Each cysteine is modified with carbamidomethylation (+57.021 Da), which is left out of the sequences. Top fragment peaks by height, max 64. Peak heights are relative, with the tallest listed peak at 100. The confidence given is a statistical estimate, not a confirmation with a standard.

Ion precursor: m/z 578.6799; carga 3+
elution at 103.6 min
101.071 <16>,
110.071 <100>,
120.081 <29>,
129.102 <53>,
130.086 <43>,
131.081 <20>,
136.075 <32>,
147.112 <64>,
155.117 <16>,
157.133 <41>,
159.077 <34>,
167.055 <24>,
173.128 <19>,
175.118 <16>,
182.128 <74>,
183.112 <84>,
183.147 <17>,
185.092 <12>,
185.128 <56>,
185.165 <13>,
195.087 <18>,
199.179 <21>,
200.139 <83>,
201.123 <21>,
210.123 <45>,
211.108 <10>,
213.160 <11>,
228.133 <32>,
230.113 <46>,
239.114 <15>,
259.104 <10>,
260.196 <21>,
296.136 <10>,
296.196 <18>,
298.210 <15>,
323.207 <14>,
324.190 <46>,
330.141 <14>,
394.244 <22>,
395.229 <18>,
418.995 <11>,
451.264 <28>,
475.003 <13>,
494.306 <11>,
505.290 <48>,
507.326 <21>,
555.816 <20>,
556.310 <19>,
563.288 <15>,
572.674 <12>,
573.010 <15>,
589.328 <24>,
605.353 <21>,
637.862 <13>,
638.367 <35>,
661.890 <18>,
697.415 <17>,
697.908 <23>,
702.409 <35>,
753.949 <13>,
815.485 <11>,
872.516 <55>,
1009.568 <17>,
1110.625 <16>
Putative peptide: QVIAIVTHGILSGNAIK
Chance of being right: 0.99
Next best: nothing close
PTMs: none
Error: -1.2 ppm
Intensity explained: 72%
Bond coverage: 12 of 16
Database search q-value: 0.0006
From protein: ribose-phosphate diphosphokinase (DASC09_036400, A0AAV5QP30)
Position in protein: 245-261
Measured neutral mass: 1733.018 Da
Order not fixed by the main ion series: Q1-V2, S12-A15
Fragment ions: 101.071 (a1); 110.071 (immonium H); 129.102 (y1-H2O); 130.086 (y1-NH3); 147.112 (y1); 157.133 (internal IA-CO); 173.128 (internal VT-CO); 183.112 (internal VT-H2O); 185.128 (internal IA); 185.165 (internal VI-CO); 195.087 (internal HG); 200.139 (a2); 201.123 (internal VT); 210.123 (b2-H2O); 211.108 (b2-NH3); 213.160 (internal VI); 228.133 (b2); 239.114 (internal TH); 259.104 (internal SGN); 260.196 (y2); 296.136 (internal THG); 298.210 (internal IAI); 323.207 (b3-H2O); 324.190 (b3-NH3); 330.141 (internal SGNA); 394.244 (b4-H2O); 395.229 (b4-NH3); 451.264 (b9-H2O²⁺); 505.290 (y10²⁺); 507.326 (b5-H2O); 555.816 (y11²⁺); 572.674 (parent-H2O³⁺); 573.010 (parent-NH3³⁺); 589.328 (y6); 605.353 (y12²⁺); 661.890 (y13²⁺); 697.415 (y14²⁺); 702.409 (y7); 753.949 (y15²⁺); 815.485 (y8); 872.516 (y9); 1009.568 (y10); 1110.625 (y11)

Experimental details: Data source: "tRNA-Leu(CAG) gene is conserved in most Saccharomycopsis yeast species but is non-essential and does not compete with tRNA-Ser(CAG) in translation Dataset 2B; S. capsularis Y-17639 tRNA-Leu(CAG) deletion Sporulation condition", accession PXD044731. This sample is of Saccharomycopsis capsularis origin. Cells scraped from YM agar after 24 days; Preomics iST lysis, LysC/trypsin digestion, optional iST fractionation; C18 nanoLC (60 or 180 min gradient) on Q Exactive, data-dependent top-12 HCD. Conditions of this sample: strain: NRRL Y-17639; genotype: tRNA-Leu(CAG) deletion; material: cells; treatment: sporulation condition; medium: YM agar; time: 24 days at 25 °C. Digested with trypsin. MS2 spectra: HCD, acquired on Q Exactive.